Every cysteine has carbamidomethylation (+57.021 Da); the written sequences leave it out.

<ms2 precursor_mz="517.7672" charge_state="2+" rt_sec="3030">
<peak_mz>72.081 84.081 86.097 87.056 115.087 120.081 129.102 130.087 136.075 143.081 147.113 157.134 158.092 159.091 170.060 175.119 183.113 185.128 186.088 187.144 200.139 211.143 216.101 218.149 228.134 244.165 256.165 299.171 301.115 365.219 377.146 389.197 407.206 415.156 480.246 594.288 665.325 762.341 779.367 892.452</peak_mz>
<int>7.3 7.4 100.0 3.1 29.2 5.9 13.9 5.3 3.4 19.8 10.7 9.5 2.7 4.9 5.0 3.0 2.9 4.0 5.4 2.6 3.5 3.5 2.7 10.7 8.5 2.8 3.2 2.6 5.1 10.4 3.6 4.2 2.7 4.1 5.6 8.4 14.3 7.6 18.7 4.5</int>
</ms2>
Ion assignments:
* 147.113 = y1
* 218.149 = y2
* 365.219 = y3
* 480.246 = y4
* 594.288 = y5
* 665.325 = y6
* 779.367 = y7
* 892.452 = y8
* 143.081 = b2
* 256.165 = b3
* 129.102 = y1-H2O
* 130.087 = y1-NH3
* 200.139 = y2-H2O
* 762.341 = y7-NH3
* 115.087 = a2
* 157.134 = internal-AL-CO
* 158.092 = internal-NA-CO
* 185.128 = internal-AL
* 186.088 = internal-NA
* 228.134 = internal-LN
* 299.171 = internal-ALN
* 301.115 = internal-AND
* 377.146 = internal-NDF
* 415.156 = internal-NAND
* 84.081 = imm(K-NH3)
* 86.097 = imm(L/I)
* 87.056 = imm(N)
* 120.081 = imm(F)
Possible identities:
- AALNANDFAK, probability 0.99
Mods: none | Calculated monoisotopic mass: 1033.5193 Da | Precursor error: +0.6 ppm | Bond coverage: 8 of 9 | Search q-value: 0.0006 | Stretches of unproven order: none

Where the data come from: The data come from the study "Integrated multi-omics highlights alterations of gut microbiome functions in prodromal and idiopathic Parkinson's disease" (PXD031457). Sample conditions: organism: human gut metagenome; material: feces. Peptides were generated by digestion with trypsin. Mass spectrometer: Q Exactive HF.